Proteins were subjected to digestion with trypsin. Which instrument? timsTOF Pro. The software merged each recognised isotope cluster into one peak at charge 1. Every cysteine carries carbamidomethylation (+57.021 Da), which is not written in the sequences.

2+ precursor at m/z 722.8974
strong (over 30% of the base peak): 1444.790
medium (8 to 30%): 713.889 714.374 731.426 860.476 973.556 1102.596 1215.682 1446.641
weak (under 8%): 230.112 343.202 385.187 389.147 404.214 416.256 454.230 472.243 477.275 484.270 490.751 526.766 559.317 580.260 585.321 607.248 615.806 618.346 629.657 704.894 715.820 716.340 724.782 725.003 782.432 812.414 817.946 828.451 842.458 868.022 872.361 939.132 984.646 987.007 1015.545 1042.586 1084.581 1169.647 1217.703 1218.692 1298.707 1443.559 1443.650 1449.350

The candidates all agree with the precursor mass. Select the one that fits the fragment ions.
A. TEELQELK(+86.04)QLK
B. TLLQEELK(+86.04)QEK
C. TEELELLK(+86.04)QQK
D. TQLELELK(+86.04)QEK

D, namely TQLELELK(+86.04)QEK. Matches (b and y ions) = 1 for A, 8 for B, 3 for C and 14 for D.

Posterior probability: 0.90
Matched peaks: 1444.790 -> p | 973.556 -> y7 | 713.889 -> p-18(2+) | 860.476 -> y6 | 731.426 -> y5 | 1215.682 -> y9 | 1102.596 -> y8 | 714.374 -> b6 | 472.243 -> b4 | 585.321 -> b5 | 343.202 -> b3 | 454.230 -> b4-18 | 404.214 -> y3 | 1169.647 -> b9 | 618.346 -> y4 | 230.112 -> b2 | 1298.707 -> b10 | 1084.581 -> y8-18 | 842.458 -> y6-18